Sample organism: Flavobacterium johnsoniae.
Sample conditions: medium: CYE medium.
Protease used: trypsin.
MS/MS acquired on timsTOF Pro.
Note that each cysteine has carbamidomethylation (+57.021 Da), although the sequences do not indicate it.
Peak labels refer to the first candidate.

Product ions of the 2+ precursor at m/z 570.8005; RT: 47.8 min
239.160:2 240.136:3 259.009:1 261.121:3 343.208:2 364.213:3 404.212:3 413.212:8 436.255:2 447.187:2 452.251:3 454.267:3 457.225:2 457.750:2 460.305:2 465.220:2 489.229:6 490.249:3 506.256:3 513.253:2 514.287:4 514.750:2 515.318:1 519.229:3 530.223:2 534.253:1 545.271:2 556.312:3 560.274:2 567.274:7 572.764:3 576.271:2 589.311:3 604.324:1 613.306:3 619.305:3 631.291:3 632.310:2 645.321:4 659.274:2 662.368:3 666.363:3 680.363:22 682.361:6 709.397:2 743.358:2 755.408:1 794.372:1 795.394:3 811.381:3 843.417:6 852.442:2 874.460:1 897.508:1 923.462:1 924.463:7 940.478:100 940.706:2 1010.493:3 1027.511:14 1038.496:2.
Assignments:
452.251 → y4
567.274 → y5 +D
680.363 → y6 +L
843.417 → y7 +Y
940.478 → y8 +P
1027.511 → y9 +S
413.212 → y7-H2O^2
1010.493 → y9-NH3
556.312 → b5-H2O
560.274 → internal PYLDA
Proposed sequence: LSPYLDAAYK (almost certain)
Formula: C54H81N11O16
Monoisotopic mass: 1139.5863 Da
Mass error: +0.2 ppm
Explained intensity: 56%
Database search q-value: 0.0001